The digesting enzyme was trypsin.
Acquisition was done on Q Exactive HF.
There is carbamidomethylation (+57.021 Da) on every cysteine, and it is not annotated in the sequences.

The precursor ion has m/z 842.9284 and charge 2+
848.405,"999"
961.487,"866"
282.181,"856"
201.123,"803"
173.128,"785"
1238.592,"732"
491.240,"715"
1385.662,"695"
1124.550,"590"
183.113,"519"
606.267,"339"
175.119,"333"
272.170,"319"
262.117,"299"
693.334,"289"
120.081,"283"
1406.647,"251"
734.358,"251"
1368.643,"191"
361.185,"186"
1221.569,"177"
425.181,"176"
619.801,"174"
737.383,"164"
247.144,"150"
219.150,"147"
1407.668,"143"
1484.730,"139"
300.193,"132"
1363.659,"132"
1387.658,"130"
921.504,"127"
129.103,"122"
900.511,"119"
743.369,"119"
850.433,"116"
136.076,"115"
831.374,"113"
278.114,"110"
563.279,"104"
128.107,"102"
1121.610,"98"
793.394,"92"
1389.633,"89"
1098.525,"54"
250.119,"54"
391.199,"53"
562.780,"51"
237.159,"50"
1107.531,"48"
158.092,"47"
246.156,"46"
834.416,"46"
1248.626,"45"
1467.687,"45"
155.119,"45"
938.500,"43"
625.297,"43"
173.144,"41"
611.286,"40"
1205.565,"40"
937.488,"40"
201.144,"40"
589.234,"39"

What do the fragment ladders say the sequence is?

From precursor m/z 842.9284 and charge 2+, the neutral mass comes to 1683.842 Da.

y-ion series, C-terminus onward, starting at 19.018 (water plus a proton):
y1 175.119: +156.101 = R
y2 246.156: +71.037 = A
y4 491.240: +245.084 = maybe M + N; order not shown
y5 606.267: +115.027 = D
y6 734.358: +128.091 = K
y7 848.405: +114.047 = N
y8 961.487: +113.082 = L/I
y9 1124.550: +163.063 = Y
y10 1238.592: +114.042 = N
y11 1385.662: +147.070 = F
y12 1484.730: +99.068 = V
Last y ion to MH+: 200.12 = maybe L/I + S, or T + V; order not shown

From a start of one proton (1.007), the b ions read from the N-terminal end:
b2 201.123: +200.116 = maybe L/I + S, or T + V; order not shown
b3 300.193: +99.070 = V

These steps get as far as [gap 200.116]VFNYLNKD[gap 245.084]AR, leaving the gaps open. L stands for leucine or isoleucine, which have the same mass.

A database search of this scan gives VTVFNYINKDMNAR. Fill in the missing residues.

- VT: calculated 200.116, observed 200.116
- MN: calculated 245.083, observed 245.084
Peptide mass: 1683.840 Da (calculated).

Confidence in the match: 99%
Peak identities: 120.08 -> F immonium, 136.08 -> Y immonium, 158.09 -> y1-NH3, 173.13 -> a2, 175.12 -> y1, 183.11 -> b2-H2O, 201.12 -> b2, 219.15 -> internal-VF-CO, 246.16 -> y2, 247.14 -> internal-VF, 250.12 -> internal-NY-CO, 262.12 -> internal-FN, 278.11 -> internal-NY, 282.18 -> b3-H2O, 300.19 -> b3, 361.19 -> internal-VFN, 391.20 -> internal-NYI, 425.18 -> internal-FNY, 491.24 -> y4, 562.78 -> y9++, 589.23 -> y5-NH3, 606.27 -> y5, 611.29 -> y10-NH3++, 619.80 -> y10++, 693.33 -> y11++, 734.36 -> y6, 793.39 -> y13++, 831.37 -> y7-NH3, 834.42 -> parent-NH3++, 848.41 -> y7, 961.49 -> y8, 1107.53 -> y9-NH3, 1124.55 -> y9, 1221.57 -> y10-NH3, 1238.59 -> y10, 1368.64 -> y11-NH3, 1385.66 -> y11, 1484.73 -> y12